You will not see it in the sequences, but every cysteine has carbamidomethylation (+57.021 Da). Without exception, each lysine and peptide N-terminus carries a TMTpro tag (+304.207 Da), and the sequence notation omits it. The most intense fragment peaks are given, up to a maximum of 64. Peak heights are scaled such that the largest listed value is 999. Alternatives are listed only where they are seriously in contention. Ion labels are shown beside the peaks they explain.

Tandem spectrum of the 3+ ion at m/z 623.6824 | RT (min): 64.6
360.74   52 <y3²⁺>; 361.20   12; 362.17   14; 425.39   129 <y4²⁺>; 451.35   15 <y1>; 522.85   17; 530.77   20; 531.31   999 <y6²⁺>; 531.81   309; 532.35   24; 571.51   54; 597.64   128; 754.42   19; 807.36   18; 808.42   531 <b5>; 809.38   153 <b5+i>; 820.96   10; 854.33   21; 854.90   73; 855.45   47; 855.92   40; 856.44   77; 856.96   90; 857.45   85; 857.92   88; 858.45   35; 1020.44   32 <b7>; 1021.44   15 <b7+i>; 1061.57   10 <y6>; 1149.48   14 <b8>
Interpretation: GPSFDPDELRK (0.99)
Modified residues: only the fixed ones; Chemical formula: C71[13C]14H135N17[15N]4O25; Monoisotopic mass: 1868.0289 Da; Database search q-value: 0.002; Protein: Polymerase nucleotidyl transferase domain-containing protein (KY5_1927c, A0A291Q626); Position in protein: 52-62

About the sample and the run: Taxonomy: Streptomyces formicae. Conditions of this sample: material: whole-cell biomass; medium: SFM agar; time: 5 days growth. The digest was prepared with trypsin. Acquired on Orbitrap Eclipse with CID. Fragment masses are of low resolution, good to about 0.5 m/z.